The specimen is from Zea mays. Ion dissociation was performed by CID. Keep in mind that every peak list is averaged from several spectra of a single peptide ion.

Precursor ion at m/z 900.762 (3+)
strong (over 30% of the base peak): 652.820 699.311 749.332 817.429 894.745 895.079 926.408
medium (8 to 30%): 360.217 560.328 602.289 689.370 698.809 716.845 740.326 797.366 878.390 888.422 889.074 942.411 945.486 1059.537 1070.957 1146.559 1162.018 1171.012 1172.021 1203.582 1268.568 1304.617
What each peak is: 360.217 [y3]; 560.328 [y5]; 689.370 [y6]; 817.429 [y7]; 945.486 [y8]; 1059.537 [y9]; 1146.559 [y10]; 1203.582 [y11]; 602.289 [y11²⁺]; 1304.617 [y12]; 652.820 [y12²⁺]; 716.845 [y13²⁺]; 797.366 [b8]; 926.408 [b9]; 1268.568 [b13]; 698.809 [b14²⁺]; 749.332 [b15²⁺]; 878.390 [b18²⁺]; 942.411 [b19²⁺]; 1070.957 [b21²⁺]; 1171.012 [b23²⁺]; 740.326 [b15-H2O²⁺]; 1162.018 [b23-H2O²⁺]; 894.745 [p-H2O³⁺]; 895.079 [p-NH3³⁺]; 699.311 [b14²⁺ M+1]
Call: STLTEHGAEPSSAQTGSNQQESINVK 90%
Mods: none
Elemental formula: C109H178N34O46
Explained intensity: 92%
Bonds covered: 12 of 25
Residues the ladder does not order: S1-A8, P10-A13, S22-I23, N24-K26